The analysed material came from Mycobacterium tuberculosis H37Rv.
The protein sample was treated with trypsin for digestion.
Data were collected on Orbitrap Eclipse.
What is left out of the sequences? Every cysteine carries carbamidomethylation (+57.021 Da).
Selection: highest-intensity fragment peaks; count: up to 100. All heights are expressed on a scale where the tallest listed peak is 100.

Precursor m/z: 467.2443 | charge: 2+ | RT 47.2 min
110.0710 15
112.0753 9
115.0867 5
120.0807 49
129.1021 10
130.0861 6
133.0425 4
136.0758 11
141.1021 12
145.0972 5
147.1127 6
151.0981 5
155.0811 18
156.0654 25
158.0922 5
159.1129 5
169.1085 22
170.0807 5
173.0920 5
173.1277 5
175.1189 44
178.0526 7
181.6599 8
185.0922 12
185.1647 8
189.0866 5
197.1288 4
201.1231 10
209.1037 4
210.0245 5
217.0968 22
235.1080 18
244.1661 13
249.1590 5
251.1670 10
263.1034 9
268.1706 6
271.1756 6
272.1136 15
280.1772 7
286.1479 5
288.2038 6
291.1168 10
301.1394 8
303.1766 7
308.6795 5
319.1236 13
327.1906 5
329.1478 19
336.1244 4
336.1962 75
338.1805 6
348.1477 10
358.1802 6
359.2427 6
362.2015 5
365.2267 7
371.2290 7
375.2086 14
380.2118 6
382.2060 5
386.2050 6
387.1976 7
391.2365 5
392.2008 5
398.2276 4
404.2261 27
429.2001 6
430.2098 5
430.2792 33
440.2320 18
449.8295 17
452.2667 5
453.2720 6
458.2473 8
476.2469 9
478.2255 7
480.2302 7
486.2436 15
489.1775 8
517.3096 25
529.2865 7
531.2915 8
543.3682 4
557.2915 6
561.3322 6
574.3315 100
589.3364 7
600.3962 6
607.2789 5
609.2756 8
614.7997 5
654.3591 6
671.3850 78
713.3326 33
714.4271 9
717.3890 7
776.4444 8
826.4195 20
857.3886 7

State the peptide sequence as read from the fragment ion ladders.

With a charge of 2+, the precursor at m/z 467.2443 amounts to 932.474 Da as a neutral molecule.

Reading from the C-terminal end, the y series starts at water plus a proton (19.018):
y1 175.1189: +156.1011 = R
y2 303.1766: +128.0577 = Q
y3 404.2261: +101.0495 = T
y4 517.3096: +113.0835 = L/I
y5 574.3315: +57.0219 = G
y6 671.3850: +97.0535 = P
From: last y ion; to: whole peptide (MH+); difference: 262.10 = a gap, perhaps D + F, or M + M

These singly charged ions give only part of the sequence: <gap 262.10>PGLTQR. I and L are not distinguished.

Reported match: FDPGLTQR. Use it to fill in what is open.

262.10 = FD (calculated 262.095)
The peptide's calculated mass is 932.472 Da.

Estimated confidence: 0.99
Labelled peaks: y1 175.1189, y2 303.1766, y3 404.2261, y4 517.3096, y5 574.3315, y6 671.3850, y6^2 336.1962, b2 263.1034, y1-17 158.0922, y2-17 286.1479, y3-17 387.1976, y6-17 654.3591, y6-18^2 327.1906, a2 235.1080, immonium F 120.0807